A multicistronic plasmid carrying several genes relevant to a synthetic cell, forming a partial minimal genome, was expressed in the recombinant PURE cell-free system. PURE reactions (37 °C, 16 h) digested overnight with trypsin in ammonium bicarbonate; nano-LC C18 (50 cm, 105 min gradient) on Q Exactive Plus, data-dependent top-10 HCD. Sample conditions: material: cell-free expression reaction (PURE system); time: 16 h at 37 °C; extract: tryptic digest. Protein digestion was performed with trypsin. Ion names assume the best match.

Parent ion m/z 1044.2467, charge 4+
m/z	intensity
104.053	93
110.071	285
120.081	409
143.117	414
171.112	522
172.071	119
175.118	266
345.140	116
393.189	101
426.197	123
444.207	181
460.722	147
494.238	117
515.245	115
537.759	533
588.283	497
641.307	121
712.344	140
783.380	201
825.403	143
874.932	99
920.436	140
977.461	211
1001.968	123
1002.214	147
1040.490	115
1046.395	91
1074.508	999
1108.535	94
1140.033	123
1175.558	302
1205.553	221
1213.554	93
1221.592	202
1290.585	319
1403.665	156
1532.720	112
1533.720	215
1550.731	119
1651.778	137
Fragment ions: 175.118 [y1 +R], 393.189 [y3 +SM], 494.238 [y4 +T], 641.307 [y5 +F], 712.344 [y6 +A], 783.380 [y7 +A], 920.436 [y8 +H], 460.722 [y8^2+], 977.461 [y9 +G], 1074.508 [y10 +P], 537.759 [y10^2+], 1175.558 [y11 +T], 588.283 [y11^2+], 1290.585 [y12 +D], 1403.665 [y13 +L], 1550.731 [y14 +F], 1651.778 [y15 +T], 1213.554 [y22^2+], 1533.720 [y28^2+], 171.112 [b2 +VA], 444.207 [b5 +SGE], 515.245 [b6 +A], 1108.535 [b12], 825.403 [b17^2+], 874.932 [b18^2+ +V], 1140.033 [b23^2+], 1205.553 [b24^2+ +M], 1532.720 [y14-18], 426.197 [b5-18], 143.117 [a2], 172.071 [NG internal], 345.140 [TEN internal], 104.053 [immonium M], 110.071 [immonium H], 120.081 [immonium F]
Sequence: VASGEAGGITQHIGAYHVETENGMITFLDTPGHAAFTSMR (prob. 0.99)
Modified residues: none; Formula: C181H277N51O59S2; Matched intensity: 92%; Bond coverage: 22 of 39; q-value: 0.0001; Measured neutral mass: 4172.958 Da